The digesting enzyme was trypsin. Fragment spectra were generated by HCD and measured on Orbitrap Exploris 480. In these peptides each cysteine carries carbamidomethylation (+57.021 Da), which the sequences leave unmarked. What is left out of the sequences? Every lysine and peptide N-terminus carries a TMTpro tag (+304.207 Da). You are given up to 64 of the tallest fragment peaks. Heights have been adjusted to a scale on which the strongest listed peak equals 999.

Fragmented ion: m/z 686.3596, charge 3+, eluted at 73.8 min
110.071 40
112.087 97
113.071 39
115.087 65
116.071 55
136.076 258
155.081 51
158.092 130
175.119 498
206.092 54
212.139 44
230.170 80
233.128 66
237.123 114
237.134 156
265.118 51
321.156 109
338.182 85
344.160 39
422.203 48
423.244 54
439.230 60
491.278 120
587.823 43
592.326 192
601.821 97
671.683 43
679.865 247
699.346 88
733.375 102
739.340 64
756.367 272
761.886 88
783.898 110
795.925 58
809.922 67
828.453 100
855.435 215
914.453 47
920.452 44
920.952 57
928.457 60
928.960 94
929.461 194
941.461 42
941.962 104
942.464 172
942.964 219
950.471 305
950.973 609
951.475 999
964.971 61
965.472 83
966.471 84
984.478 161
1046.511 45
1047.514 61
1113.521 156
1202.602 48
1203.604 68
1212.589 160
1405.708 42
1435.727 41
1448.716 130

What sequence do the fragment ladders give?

Precursor: m/z 686.3596; charge: 3+; neutral mass: 2056.057 Da.

Take water plus a proton (19.018) as the start and read the y series from the C-terminus:
y1 175.119: +156.101 = R
y2 338.182: +163.063 = Y
y3 439.230: +101.048 = T
y5 699.346: +260.116 = a gap, perhaps L/I + M(+15.99), or P + Y
y6 756.367: +57.021 = G
y7 855.435: +99.068 = V
y8 984.478: +129.043 = E
y9 1113.521: +129.043 = E
y10 1212.589: +99.068 = V
From: last y ion; to: whole peptide (MH+); difference: 844.48 = unidentified residues

With a proton (1.007) as the starting point, the b ladder from the N-terminus reads:
b(n) 491.278: +490.271 = a gap, perhaps W, or A + D, or E + G, after taking off the terminal +304.21
b(n) 592.326: +101.048 = T

b 592.326 plus y 1212.589 differs from the neutral mass plus two protons by 253.16 = a gap, perhaps P + R

These steps get as far as [490.271 Da]T[253.16 Da]VEEVG[260.116 Da]TYR, leaving the gaps open.

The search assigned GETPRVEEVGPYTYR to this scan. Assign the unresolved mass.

Gap 490.271 -> [+304.2071]-GE (490.271)
Gap 253.16 -> PR (253.154)
Gap 260.116 -> PY (260.116)
Total: 2056.055 Da calculated, 2056.057 Da from the precursor.

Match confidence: 0.99
Labelled peaks: imm(R-NH3) at 112.087, imm(Y) at 136.076, GP internal at 155.081, y1-NH3 at 158.092, y1 at 175.119, YT-CO internal at 237.123, YT internal at 265.118, y2-NH3 at 321.156, y2 at 338.182, y3-NH3 at 422.203, b5^2 at 423.244, y3 at 439.230, b2 at 491.278, b3 at 592.326, b8^2 at 601.821, b10^2 at 679.865, y5 at 699.346, y12^2 at 733.375, y6-NH3 at 739.340, y6 at 756.367, y13^2 at 783.898, b12^2 at 809.922, b5-NH3 at 828.453, y7 at 855.435, y8-H2O at 966.471, y8 at 984.478, y9 at 1113.521, y10 at 1212.589, y12-NH3 at 1448.716